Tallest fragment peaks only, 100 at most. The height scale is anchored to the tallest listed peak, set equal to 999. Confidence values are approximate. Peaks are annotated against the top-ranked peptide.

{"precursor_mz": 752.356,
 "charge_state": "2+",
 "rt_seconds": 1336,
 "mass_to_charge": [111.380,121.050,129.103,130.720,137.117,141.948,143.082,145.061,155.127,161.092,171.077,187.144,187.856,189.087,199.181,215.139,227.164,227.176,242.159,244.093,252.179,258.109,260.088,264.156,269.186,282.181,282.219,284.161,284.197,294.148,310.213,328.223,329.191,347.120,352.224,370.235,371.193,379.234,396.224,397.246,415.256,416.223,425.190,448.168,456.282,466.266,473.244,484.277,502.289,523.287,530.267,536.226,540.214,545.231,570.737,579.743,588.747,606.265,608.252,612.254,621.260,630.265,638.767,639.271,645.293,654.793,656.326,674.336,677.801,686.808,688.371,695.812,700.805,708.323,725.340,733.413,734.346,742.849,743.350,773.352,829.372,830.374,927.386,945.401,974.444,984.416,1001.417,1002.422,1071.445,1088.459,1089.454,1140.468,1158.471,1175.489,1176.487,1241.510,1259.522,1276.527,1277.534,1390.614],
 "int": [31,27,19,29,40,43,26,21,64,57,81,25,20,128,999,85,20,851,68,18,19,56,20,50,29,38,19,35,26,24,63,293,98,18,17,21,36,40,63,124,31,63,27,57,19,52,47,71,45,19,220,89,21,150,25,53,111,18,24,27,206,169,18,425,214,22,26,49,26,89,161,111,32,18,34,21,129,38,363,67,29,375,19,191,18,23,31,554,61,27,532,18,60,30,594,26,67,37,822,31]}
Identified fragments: {"y1-H2O+": 137.117, "internal-SG": 145.061, "y1+": 155.127, "internal-TS-CO": 161.092, "internal-TS-H2O": 171.077, "internal-LT-CO": 187.144, "internal-TS": 189.087, "a2+": 199.181, "internal-LT": 215.139, "b2+": 227.176, "y2+": 242.159, "internal-QD": 244.093, "internal-SGD": 260.088, "b3-H2O+": 310.213, "b3+": 328.223, "y3+": 329.191, "internal-SSGD": 347.120, "b4-H2O+": 397.246, "b4+": 415.256, "y4+": 416.223, "y5+": 473.244, "b5-H2O+": 484.277, "b5+": 502.289, "y6+": 530.267, "y12-H2O++": 536.226, "y12++": 545.231, "y13-H2O++": 579.743, "y13++": 588.747, "y14-H2O++": 630.265, "y14++": 639.271, "y7+": 645.293, "b7-H2O+": 656.326, "b7+": 674.336, "y15-H2O++": 686.808, "y15++": 695.812, "precursor-H2O++": 743.350, "y8+": 773.352, "y9+": 830.374, "y10-H2O+": 927.386, "y10+": 945.401, "b10+": 974.444, "y11-H2O+": 984.416, "y11+": 1002.422, "y12+": 1089.454, "y13+": 1176.487, "y14-H2O+": 1259.522, "y14+": 1277.534, "y15+": 1390.614}
Candidate peptides:
1. LLTSSGDGQDGGSSSK[+8.0142] | near certain
Bonds covered: 15 of 15
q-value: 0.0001
Protein: Vacuolar protein sorting 33B (Vps33B, Q9VBR1)
Protein positions: 494-509
Taxon: Drosophila melanogaster
Precursor neutral mass: 1502.697 Da
Order taken from the database: none

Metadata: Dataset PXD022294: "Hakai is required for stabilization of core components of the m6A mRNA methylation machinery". The sample analysed here came from Drosophila melanogaster. Conditions of this sample: strain: S2R+; material: cells; silac mix: Hakai knockdown (heavy) vs lacZ control knockdown (light), forward. The proteins underwent trypsin digestion. MS2 spectra: HCD, acquired on Q Exactive Plus.